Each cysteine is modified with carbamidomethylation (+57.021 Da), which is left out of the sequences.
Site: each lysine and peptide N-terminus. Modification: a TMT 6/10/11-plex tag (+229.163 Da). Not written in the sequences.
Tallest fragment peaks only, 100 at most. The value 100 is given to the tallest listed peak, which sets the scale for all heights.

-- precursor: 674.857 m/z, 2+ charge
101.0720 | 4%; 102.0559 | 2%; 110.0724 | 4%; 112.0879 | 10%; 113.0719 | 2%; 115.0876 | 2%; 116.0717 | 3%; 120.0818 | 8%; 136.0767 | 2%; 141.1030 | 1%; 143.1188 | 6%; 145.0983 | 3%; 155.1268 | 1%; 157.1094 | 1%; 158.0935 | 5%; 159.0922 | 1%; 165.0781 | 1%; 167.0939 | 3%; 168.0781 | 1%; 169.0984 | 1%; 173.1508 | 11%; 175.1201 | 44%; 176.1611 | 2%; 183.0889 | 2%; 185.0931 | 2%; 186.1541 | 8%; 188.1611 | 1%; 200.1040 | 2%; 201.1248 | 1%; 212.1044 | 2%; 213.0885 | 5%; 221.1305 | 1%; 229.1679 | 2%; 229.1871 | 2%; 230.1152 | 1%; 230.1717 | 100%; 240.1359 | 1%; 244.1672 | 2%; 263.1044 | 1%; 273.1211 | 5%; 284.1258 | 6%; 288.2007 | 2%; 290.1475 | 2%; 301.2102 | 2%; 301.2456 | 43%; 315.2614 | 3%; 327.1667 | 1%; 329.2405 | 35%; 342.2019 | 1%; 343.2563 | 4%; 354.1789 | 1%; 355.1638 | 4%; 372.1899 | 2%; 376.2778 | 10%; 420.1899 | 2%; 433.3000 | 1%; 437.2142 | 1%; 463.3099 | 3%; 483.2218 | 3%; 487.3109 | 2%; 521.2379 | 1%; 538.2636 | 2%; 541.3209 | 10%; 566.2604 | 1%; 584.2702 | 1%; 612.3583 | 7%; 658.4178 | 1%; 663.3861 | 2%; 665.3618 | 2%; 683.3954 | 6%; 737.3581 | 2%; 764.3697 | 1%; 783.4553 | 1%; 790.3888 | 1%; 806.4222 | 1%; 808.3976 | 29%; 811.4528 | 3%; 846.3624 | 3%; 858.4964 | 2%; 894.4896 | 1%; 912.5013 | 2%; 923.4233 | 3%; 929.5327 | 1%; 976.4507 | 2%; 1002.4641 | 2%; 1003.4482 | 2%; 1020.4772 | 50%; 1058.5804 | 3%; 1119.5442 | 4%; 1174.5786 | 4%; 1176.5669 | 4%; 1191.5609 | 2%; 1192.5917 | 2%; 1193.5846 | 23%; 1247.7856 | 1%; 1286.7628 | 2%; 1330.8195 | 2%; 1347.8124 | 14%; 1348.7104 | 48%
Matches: {"VPDAAQTFDR": 0.99}
Mods: only the fixed ones | Elemental formula: C56[13C]4H94N15[15N]O19 | Residues the ladder does not order: none
Fragment annotation: whole tag = 230.1717, y(9) = 1020.4772, p = 1348.7104, y(1) = 175.1201, a(1) = 301.2456, b(1) = 329.2405, y(7) = 808.3976, b(3) = 541.3209, Imm-R-NH3 = 112.0879, Imm-F = 120.0818, b(4) = 612.3583, internal PDA = 284.1258, b(5) = 683.3954, y(2)-NH3 = 273.1211, y(1)-NH3 = 158.0935, internal PD = 213.0885, internal PDAA = 355.1638, Imm-Q = 101.0720, y(8) = 923.4233, b(6) = 811.4528, internal PDAAQ = 483.2218, internal QT-H2O = 212.1044, y(3)-NH3 = 420.1899, internal AAQT = 372.1899, y(4) = 538.2636, y(6) = 737.3581, internal AQ = 200.1040, y(9)-NH3 = 1003.4482, y(9)-H2O = 1002.4641, internal PD-CO = 185.0931, y(2) = 290.1475, b(7) = 912.5013, internal FD = 263.1044, b(7)-H2O = 894.4896, internal QT = 230.1152, y(4)-NH3 = 521.2379, y(3) = 437.2142, internal PDAAQT = 584.2702, y(7)-H2O = 790.3888, a(6) = 783.4553, y(1)-H2O = 157.1094

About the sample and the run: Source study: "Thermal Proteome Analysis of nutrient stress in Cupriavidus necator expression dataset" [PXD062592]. The sample was obtained from Cupriavidus necator H16. The sample: strain: H16; material: cells. Proteolysis was carried out with trypsin. Data acquired on Q Exactive. Fragment m/z values are singly charged equivalents where a charge could be assigned, and as recorded otherwise.